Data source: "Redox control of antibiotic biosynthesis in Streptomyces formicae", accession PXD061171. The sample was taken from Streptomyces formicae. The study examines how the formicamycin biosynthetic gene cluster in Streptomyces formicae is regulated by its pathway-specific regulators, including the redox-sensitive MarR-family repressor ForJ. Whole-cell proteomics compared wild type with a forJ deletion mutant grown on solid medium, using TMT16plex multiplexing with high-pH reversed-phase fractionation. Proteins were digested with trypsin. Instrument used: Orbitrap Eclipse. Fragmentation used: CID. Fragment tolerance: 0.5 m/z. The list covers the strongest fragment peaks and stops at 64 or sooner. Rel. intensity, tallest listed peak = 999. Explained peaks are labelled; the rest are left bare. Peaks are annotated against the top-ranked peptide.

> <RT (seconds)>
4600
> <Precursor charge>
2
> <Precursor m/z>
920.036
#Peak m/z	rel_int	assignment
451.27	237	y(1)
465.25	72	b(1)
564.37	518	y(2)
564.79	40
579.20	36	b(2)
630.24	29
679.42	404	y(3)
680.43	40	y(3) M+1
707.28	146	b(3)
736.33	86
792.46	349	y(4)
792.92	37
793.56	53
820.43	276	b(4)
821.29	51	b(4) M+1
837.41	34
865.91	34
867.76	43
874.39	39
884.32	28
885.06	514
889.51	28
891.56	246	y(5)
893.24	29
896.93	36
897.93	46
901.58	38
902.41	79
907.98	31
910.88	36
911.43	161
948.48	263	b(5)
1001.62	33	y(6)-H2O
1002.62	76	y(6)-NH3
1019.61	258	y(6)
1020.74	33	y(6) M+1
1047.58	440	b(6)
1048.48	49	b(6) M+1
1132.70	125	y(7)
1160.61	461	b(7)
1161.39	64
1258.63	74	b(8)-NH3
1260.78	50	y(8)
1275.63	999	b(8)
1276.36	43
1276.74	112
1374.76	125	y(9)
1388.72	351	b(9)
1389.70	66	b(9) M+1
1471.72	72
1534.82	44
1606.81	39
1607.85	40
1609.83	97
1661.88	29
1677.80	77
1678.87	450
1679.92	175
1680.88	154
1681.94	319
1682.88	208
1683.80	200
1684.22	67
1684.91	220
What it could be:
#1 [TMTpro]-C[Carbamidomethyl]NQLQVIDLK[TMTpro] [secure]
Mods: a TMTpro tag on the N-terminus, carbamidomethylation on C1 and a TMTpro tag on K10
Theoretical neutral mass: 1838.0581 Da